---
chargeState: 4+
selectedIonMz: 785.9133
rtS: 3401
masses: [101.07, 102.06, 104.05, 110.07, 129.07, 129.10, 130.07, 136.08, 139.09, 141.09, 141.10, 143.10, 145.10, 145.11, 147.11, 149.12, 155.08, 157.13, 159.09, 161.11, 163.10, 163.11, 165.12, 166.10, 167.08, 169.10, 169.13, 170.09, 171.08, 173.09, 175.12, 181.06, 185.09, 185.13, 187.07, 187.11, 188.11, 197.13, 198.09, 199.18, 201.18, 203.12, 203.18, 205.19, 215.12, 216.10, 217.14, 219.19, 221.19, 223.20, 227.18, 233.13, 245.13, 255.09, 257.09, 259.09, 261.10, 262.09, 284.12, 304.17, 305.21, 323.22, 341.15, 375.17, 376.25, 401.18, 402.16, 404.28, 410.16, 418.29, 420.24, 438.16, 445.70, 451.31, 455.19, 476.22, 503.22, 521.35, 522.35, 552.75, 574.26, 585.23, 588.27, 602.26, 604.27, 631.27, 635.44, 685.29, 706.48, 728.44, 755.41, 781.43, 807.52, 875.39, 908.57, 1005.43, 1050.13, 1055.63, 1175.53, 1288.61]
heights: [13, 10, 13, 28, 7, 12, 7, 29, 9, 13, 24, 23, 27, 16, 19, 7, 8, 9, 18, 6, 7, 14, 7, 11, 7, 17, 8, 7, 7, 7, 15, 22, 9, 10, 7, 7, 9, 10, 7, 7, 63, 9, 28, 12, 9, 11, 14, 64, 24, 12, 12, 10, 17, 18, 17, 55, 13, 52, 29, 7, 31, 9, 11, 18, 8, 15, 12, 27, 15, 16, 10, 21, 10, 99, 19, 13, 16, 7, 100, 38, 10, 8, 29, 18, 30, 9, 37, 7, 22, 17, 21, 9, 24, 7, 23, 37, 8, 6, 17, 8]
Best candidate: NM(+15.99)ITGASQADVALIMVPADGNFTTAIAK(+304.21)
Match probability: 99%
Also possible: n/a
Modified residues: oxidation on M2 and an iTRAQ 8-plex tag on K28
Elemental formula: C129[13C]7H226N35[15N]O44S2
Calculated monoisotopic mass: 3139.6200 Da
Precursor error: +1.3 ppm
Bonds covered: 15 of 27
Observed mass: 3139.624 Da
Stretches of unproven order: N1-M2, G5-A6, S7-D10, V11-A12, I14-V16, P17-N21
What each peak is:
101.07: immonium Q
104.05: immonium M
198.09: b2-CH4SO
216.10: int. GAS
262.09: b2
284.12: int. PAD
341.15: int. PADG
375.17: b3
402.16: int. SQAD
451.31: y1
455.19: int. PADGN
476.22: b4
522.35: y2
602.26: int. PADGNF
604.27: b6
635.44: y3
706.48: y4
755.41: y12²⁺
807.52: y5
908.57: y6
1005.43: b10
1055.63: y7
1175.53: b12
1288.61: b13

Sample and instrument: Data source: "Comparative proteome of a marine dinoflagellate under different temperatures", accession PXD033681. The sample was prepared from Prorocentrum donghaiense. The proteins were cleaved with trypsin. Instrument: Q Exactive (fragmentation by HCD).